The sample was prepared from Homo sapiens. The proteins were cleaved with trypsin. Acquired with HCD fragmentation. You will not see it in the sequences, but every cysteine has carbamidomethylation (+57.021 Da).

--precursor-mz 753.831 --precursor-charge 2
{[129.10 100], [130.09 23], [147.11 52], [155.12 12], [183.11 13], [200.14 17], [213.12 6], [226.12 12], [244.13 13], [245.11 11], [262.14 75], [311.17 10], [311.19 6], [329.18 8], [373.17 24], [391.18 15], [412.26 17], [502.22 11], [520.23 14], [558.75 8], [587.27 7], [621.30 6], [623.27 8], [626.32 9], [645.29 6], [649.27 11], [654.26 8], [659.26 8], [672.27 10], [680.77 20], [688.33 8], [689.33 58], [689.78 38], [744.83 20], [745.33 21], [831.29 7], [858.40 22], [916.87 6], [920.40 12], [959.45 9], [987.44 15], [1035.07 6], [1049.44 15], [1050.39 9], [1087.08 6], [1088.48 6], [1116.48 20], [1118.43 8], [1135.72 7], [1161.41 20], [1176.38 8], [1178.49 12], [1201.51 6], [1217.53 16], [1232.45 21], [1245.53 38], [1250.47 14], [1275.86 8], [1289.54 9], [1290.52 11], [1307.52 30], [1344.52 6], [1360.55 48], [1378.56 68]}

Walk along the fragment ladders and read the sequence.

The uncharged mass of the precursor at m/z 753.831 (2+) is 1505.647 Da.

Here is the y series, read from the C-terminus and starting from water plus a proton (19.018):
y1 147.11: +128.09 = K
y2 262.14: +115.03 = D
y3 391.18: +129.04 = E
y4 520.23: +129.05 = E
y5 649.27: +129.04 = E
y7 920.40: +271.13 = perhaps D + R (order unknown)
y8 1049.44: +129.04 = E
y9 1178.49: +129.05 = E
y10 1307.52: +129.03 = E
y11 1378.56: +71.04 = A
Whole peptide (MH+) minus the last y ion: 128.09 = K

b ladder (N-terminus first), start = proton (1.007):
b2 200.14: +199.13 = perhaps A + K (order unknown)
b3 329.18: +129.04 = E
b5 587.27: +258.09 = perhaps E + E
b7 858.40: +271.13 = perhaps D + R (order unknown)
b8 987.44: +129.04 = E
b9 1116.48: +129.04 = E
b10 1245.53: +129.05 = E
b11 1360.55: +115.02 = D
Final b -> MH+ less water: 128.09 = K

Combined: KAEEE<gap 271.13>EEEDK. These steps give only the mass of each gap.

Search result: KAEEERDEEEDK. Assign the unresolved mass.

Gap 271.13 -> RD (271.128)
Peptide mass: 1505.648 Da (calculated).

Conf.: confident
Annotation: 129.10 (y1-H2O) | 130.09 (y1-NH3) | 147.11 (y1) | 183.11 (b2-NH3) | 200.14 (b2) | 244.13 (y2-H2O) | 245.11 (y2-NH3) | 262.14 (y2) | 311.17 (b3-H2O) | 329.18 (b3) | 373.17 (y3-H2O) | 391.18 (y3) | 502.22 (y4-H2O) | 520.23 (y4) | 558.75 (b9²⁺) | 587.27 (b5) | 623.27 (b10²⁺) | 649.27 (y5) | 654.26 (y10²⁺) | 672.27 (b11-NH3²⁺) | 680.77 (b11²⁺) | 689.78 (y11²⁺) | 744.83 (precursor-H2O²⁺) | 745.33 (precursor-NH3²⁺) | 858.40 (b7) | 920.40 (y7) | 959.45 (a8) | 987.44 (b8) | 1049.44 (y8) | 1088.48 (a9) | 1116.48 (b9) | 1178.49 (y9) | 1217.53 (a10) | 1245.53 (b10) | 1307.52 (y10) | 1360.55 (b11) | 1378.56 (y11)